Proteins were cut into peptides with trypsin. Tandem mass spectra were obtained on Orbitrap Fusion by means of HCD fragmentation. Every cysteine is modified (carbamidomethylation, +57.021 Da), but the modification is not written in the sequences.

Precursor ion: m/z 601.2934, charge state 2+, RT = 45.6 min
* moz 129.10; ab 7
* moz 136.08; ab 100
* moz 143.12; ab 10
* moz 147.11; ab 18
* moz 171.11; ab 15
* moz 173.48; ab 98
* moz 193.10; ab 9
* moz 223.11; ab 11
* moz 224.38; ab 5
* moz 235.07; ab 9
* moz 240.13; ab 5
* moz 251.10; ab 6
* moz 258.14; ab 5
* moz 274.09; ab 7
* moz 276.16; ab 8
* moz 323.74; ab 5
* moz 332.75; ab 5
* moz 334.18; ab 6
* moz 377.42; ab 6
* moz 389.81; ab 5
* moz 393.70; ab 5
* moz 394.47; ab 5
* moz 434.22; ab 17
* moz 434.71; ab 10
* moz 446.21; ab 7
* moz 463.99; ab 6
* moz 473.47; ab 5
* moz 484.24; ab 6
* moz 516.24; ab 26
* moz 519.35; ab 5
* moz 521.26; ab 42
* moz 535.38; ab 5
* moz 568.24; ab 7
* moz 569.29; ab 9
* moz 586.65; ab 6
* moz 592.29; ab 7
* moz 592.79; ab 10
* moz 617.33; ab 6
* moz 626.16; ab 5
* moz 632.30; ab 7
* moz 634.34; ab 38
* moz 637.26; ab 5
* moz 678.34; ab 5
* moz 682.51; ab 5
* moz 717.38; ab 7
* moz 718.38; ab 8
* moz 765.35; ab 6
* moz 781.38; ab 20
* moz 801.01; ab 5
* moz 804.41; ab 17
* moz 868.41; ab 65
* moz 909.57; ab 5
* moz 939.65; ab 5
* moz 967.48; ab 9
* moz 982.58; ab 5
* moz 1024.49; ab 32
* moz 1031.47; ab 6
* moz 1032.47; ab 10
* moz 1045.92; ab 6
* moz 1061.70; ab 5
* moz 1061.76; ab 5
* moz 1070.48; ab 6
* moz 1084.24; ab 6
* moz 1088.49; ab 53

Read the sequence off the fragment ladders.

A precursor at m/z 601.2934 with charge 2+ means a neutral mass of 1200.572 Da.

y ions read from the C-terminal end; the starting point is water plus a proton (19.018):
y1 147.11: +128.09 = K
y2 276.16: +129.05 = E
y4 434.22: +158.06 = possibly A + S, or G + T
y5 521.26: +87.04 = S
y6 634.34: +113.08 = L/I
y7 781.38: +147.04 = M(+15.99)
y8 868.41: +87.03 = S
y9 1031.47: +163.06 = Y
y10 1088.49: +57.02 = G
Step from the final y ion to the whole peptide (MH+): 113.09 = L/I

Reading the b ions from the N-terminus, with a proton (1.007) as the start:
b2 171.11: +170.10 = possibly A + V, or G + L/I
b3 334.18: +163.07 = Y
b5 568.24: +234.06 = possibly M(+15.99) + S

Partial sequence: LGYSM(ox)LS(158.06 Da)EK. Each L may be isoleucine.

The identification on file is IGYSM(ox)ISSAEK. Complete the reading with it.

158.06 Da is SA, whose residues add up to 158.069.
Its calculated mass is 1200.570 Da, and the precursor gives 1200.572.

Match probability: 99%
Peak annotations:
* 129.10 = y1-H2O
* 136.08 = immonium Y
* 143.12 = a2
* 147.11 = y1
* 171.11 = b2
* 223.11 = int(YS-CO)
* 235.07 = int(SM(ox))
* 251.10 = int(YS)
* 258.14 = y2-H2O
* 276.16 = y2
* 334.18 = b3
* 434.22 = y4
* 434.71 = y8^2
* 484.24 = y9-CH4SO^2
* 516.24 = y9^2
* 521.26 = y5
* 568.24 = b5
* 569.29 = precursor-CH4SO^2
* 592.29 = precursor-H2O^2
* 592.79 = precursor-H2O^2 M+1
* 617.33 = b6-CH4SO
* 634.34 = y6
* 717.38 = y7-CH4SO
* 781.38 = y7
* 804.41 = y8-CH4SO
* 868.41 = y8
* 967.48 = y9-CH4SO
* 1024.49 = y10-CH4SO
* 1031.47 = y9
* 1070.48 = y10-H2O
* 1088.49 = y10